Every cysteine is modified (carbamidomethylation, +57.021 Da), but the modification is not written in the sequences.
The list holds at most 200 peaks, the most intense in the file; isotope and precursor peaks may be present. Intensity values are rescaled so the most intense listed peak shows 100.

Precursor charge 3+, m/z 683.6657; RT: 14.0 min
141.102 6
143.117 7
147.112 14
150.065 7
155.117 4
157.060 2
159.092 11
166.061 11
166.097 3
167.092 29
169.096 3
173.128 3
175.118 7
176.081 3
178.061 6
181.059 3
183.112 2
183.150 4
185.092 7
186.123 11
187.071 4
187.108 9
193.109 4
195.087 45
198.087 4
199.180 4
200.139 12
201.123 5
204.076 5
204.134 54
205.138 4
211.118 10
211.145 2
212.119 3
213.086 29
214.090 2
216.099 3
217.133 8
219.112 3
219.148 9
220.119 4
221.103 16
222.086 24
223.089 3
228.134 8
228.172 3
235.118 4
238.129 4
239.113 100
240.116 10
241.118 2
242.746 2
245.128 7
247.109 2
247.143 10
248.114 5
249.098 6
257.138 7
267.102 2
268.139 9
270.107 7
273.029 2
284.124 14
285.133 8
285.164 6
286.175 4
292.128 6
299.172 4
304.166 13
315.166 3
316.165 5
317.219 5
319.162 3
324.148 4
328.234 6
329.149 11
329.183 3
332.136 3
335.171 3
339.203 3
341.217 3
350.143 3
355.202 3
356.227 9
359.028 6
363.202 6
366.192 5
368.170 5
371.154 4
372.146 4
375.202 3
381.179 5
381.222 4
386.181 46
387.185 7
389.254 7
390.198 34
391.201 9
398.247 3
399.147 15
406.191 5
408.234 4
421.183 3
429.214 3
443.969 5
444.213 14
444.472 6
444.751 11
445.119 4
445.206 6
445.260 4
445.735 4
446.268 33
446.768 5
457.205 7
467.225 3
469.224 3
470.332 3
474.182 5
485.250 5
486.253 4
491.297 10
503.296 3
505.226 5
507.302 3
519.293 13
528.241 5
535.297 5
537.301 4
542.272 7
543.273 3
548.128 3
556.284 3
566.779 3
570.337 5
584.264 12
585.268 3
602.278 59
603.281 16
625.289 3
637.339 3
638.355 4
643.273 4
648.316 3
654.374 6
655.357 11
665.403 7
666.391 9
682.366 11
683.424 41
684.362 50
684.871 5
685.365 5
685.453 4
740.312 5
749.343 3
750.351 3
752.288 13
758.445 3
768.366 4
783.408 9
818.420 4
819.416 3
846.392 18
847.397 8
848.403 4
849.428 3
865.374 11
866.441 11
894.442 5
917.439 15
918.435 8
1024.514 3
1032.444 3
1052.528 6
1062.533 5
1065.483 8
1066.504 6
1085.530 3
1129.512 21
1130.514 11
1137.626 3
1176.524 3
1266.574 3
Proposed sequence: THFVGIQHPDAPFPDGEGK
Estimated confidence: 0.99
Formula: C93H133N25O28 | Monoisotopic mass: 2047.9752 Da | Precursor mass error: +0.0 ppm | Cleavages seen: 16 of 18 | Observed mass: 2047.975 Da | Residues whose order the peaks leave open: T1-H2, P9-D10
Fragment ions:
y1: 147.112
y2: 204.134
y3^2: 167.092
y4: 390.198
y5: 505.226
y6: 602.278
y7: 749.343
y8: 846.392
y9: 917.439
y11: 1129.512
y12: 1266.574
b2: 239.113
b3: 386.181
b4: 485.250
b5: 542.272
b6: 655.357
b7: 783.408
b10^2: 566.779
y2-H2O: 186.123
y2-NH3: 187.108
y3-H2O: 315.166
y6-H2O: 584.264
b2-H2O: 221.103
b3-H2O: 368.170
b6-H2O: 637.339
a2: 211.118
internal AP-CO: 141.102
internal AP: 169.096
internal PD-CO: 185.092
internal DA: 187.071
internal PD: 213.086
internal PF-CO: 217.133
internal FV-CO: 219.148
internal HP: 235.118
internal PF: 245.128
internal FV: 247.143
internal HF-CO: 257.138
internal PDG: 270.107
internal PDA: 284.124
internal HF: 285.133
internal GIQ: 299.172
internal FVG: 304.166
internal APF: 316.165
internal HPD: 350.143
internal PDAP: 381.179
internal PDGE: 399.147
internal HPDA: 421.183
internal PFPD: 457.205
internal PDAPF: 528.241
internal PFPDGE: 643.273
y2 13C: 205.138
internal PD 13C: 214.090
b2 13C: 240.116
b2 13C2: 241.118
b3 13C: 387.185
y4 13C: 391.201
b5 13C: 543.273
y6-H2O 13C: 585.268
y6 13C: 603.281
y7 13C: 750.351
y8 13C: 847.397
y8 13C2: 848.403
y9 13C: 918.435
y11 13C: 1130.514

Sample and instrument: Peptides were generated by digestion with trypsin. MS2 spectra: HCD, acquired on Q Exactive.